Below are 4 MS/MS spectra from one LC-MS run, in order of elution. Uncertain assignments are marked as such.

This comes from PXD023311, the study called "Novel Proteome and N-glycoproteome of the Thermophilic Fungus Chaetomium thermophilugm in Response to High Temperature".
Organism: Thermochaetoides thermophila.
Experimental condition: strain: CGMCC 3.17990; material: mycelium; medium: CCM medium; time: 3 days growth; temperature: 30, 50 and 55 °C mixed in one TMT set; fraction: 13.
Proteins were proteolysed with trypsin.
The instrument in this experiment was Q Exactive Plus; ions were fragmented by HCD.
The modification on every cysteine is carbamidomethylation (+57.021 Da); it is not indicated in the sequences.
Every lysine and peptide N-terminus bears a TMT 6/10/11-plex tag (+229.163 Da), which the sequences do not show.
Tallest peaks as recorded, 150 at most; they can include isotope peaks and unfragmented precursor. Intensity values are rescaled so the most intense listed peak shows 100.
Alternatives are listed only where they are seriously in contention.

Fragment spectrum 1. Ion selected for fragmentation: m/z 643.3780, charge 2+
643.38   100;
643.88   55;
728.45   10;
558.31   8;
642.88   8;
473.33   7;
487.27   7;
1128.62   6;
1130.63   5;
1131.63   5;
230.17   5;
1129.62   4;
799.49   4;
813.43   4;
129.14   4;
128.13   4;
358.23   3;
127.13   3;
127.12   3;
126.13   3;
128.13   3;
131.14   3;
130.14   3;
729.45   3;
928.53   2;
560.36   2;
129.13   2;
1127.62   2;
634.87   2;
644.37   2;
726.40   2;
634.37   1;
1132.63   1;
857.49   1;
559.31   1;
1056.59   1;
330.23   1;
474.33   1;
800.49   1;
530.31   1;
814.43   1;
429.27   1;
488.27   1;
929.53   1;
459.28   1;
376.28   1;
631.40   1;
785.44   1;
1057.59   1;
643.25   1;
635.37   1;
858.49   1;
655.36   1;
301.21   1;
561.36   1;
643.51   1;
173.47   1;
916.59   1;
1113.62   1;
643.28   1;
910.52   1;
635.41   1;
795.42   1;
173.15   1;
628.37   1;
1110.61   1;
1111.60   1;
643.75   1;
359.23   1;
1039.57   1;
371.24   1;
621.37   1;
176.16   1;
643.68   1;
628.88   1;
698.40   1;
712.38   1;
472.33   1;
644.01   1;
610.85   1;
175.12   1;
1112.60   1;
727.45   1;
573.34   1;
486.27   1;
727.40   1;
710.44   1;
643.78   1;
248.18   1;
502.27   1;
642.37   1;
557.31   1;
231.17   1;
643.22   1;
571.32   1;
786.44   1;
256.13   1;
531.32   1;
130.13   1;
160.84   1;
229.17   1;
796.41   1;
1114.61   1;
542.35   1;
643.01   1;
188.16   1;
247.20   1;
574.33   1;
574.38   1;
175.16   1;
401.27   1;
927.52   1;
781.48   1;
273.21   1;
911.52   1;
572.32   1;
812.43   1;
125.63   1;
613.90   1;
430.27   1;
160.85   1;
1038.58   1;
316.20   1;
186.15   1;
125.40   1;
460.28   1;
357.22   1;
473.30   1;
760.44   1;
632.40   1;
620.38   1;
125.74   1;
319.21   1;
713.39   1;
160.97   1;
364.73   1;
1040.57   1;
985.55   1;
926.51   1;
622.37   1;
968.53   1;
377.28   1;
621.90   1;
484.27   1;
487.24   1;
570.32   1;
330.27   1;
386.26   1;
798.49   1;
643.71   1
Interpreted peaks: 376.28 is y1, 473.33 is y2, 560.36 is y3, 631.40 is y4, 316.20 is y4(2+), 728.45 is y5, 364.73 is y5(2+), 799.49 is y6, 928.53 is y7, 358.23 is b1, 487.27 is b2, 558.31 is b3, 655.36 is b4, 726.40 is b5, 813.43 is b6, 542.35 is y3-H2O, 710.44 is y5-H2O, 781.48 is y6-H2O, 910.52 is y7-H2O, 795.42 is b6-H2O, 796.41 is b6-NH3, 330.23 is a1, 459.28 is a2, 530.31 is a3, 698.40 is a5, 785.44 is a6, 634.37 is parent-H2O(2+), 634.87 is parent-NH3(2+), 643.38 is parent(2+), 256.13 is internal-PAS, 230.17 is intact tag, 126.13 is reporter ion, 127.12 is reporter ion, 127.13 is reporter ion, 128.13 is reporter ion, 128.13 is reporter ion, 129.13 is reporter ion, 129.14 is reporter ion, 130.13 is reporter ion, 130.14 is reporter ion, 131.14 is reporter ion, 231.17 is intact tag isotope, 359.23 is b1 isotope, 377.28 is y1 isotope, 460.28 is a2 isotope, 474.33 is y2 isotope, 488.27 is b2 isotope, 531.32 is a3 isotope, 559.31 is b3 isotope, 561.36 is y3 isotope, 632.40 is y4 isotope, 635.37 is parent-NH3(2+) isotope, 727.40 is b5 isotope, 729.45 is y5 isotope, 786.44 is a6 isotope, 800.49 is y6 isotope, 814.43 is b6 isotope, 911.52 is y7-H2O isotope, 929.53 is y7 isotope
Assignment: QEAPASPK
P(correct): 0.90
Close rivals: n/a

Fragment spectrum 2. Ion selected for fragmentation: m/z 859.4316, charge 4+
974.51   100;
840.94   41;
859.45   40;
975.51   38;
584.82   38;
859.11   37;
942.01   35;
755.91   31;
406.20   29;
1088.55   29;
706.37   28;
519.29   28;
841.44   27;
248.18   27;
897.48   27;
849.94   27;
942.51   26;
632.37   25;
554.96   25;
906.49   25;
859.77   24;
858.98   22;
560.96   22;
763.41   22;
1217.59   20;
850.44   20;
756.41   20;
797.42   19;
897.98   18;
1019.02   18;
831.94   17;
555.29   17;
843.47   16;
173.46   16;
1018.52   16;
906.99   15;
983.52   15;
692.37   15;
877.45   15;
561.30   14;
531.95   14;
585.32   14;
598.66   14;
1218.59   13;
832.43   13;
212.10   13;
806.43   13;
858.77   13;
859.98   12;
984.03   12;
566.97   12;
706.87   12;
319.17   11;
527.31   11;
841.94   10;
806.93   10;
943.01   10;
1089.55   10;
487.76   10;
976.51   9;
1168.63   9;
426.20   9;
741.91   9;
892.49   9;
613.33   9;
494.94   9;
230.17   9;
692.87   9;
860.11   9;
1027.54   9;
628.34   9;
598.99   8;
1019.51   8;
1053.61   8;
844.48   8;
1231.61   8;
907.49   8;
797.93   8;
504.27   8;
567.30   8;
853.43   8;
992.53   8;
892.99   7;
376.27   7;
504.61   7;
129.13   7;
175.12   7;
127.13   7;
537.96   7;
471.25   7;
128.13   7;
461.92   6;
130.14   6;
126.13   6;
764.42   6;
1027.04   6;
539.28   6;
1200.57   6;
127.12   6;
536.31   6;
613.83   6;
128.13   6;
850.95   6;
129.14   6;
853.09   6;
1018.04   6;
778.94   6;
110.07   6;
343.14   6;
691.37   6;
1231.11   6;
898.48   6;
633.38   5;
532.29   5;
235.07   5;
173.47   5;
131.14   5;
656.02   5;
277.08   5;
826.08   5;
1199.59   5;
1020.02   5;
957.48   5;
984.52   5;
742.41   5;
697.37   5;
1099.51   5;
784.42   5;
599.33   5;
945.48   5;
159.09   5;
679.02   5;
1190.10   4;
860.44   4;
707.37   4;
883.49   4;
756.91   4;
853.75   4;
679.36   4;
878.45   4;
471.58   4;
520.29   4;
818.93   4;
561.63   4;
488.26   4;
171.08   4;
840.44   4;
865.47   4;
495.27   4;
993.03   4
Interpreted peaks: nothing assigned
Assignment: none found

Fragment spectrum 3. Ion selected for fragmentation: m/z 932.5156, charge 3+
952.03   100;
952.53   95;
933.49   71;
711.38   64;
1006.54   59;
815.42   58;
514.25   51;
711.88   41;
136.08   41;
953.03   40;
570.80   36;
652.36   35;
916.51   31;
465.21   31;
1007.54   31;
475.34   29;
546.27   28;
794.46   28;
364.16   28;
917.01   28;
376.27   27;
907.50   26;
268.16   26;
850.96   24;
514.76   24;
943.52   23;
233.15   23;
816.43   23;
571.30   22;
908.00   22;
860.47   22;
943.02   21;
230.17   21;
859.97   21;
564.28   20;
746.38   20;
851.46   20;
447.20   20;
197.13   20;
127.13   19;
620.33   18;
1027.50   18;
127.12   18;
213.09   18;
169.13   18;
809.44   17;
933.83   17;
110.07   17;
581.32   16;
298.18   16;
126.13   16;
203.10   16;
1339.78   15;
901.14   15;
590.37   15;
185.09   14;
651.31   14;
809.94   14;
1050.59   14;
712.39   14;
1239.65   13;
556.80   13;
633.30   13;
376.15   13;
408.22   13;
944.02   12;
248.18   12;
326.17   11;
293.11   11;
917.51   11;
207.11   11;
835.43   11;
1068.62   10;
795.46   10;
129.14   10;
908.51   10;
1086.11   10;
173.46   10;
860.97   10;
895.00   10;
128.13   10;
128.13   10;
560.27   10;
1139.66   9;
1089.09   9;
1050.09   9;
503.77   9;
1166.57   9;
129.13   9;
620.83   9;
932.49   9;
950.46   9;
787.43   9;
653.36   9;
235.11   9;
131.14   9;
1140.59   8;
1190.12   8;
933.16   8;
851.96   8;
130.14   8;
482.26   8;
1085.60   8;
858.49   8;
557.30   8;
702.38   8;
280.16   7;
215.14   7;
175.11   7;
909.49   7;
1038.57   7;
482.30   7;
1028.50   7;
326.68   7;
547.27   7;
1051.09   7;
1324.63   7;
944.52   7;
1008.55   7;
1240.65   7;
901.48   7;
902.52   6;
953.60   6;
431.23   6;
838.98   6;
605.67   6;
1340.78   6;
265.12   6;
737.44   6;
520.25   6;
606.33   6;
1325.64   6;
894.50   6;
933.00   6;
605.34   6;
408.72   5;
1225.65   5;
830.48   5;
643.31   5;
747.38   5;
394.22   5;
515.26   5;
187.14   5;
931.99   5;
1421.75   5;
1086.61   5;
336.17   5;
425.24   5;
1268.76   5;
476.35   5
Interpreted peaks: nothing assigned
Assignment: no confident match
Several fragments fit a peptide of similar m/z: DHVAYPDLVMTGTCPDGFDVK, charge 3, m/z 932.47; its peaks: 376.27 is y1, 475.34 is y2, 482.26 is b2, 581.32 is b3, 590.37 is y3, 652.36 is b4, 737.44 is y4, 794.46 is y5, 815.42 is b5, 909.49 is y6, 1006.54 is y7, 1027.50 is b7, 1140.59 is b8, 1166.57 is y8, 1239.65 is b9, 1324.63 is y10

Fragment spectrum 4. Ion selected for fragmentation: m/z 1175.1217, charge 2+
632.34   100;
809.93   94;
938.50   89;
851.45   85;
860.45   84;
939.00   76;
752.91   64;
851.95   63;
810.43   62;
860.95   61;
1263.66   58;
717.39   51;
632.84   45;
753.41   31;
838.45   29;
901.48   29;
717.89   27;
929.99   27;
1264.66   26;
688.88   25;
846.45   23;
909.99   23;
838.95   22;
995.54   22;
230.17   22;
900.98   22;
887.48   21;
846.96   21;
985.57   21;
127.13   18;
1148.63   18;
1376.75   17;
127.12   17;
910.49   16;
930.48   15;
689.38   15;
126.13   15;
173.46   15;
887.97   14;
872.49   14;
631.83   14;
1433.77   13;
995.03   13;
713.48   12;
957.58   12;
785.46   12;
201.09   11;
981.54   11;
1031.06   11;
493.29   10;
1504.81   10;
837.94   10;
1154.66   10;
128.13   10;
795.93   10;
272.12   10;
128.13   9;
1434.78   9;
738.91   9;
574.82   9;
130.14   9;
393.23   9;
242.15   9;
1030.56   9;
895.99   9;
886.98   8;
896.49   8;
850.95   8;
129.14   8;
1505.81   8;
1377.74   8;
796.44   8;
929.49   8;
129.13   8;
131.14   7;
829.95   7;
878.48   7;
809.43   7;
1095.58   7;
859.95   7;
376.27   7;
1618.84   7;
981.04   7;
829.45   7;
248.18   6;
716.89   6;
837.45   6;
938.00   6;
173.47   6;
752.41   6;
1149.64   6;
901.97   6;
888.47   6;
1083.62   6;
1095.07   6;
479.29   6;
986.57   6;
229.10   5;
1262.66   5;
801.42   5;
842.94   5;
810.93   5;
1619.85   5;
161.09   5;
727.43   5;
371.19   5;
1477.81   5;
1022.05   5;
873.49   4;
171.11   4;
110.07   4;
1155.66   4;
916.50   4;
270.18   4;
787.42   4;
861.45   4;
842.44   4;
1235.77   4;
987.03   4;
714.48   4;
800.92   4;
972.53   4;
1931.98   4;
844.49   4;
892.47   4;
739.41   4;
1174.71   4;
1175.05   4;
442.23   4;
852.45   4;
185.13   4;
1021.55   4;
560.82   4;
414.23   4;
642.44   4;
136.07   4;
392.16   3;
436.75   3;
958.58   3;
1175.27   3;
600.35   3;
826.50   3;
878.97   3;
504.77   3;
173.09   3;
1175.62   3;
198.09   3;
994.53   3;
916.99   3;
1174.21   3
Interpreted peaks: nothing assigned
Assignment: unknown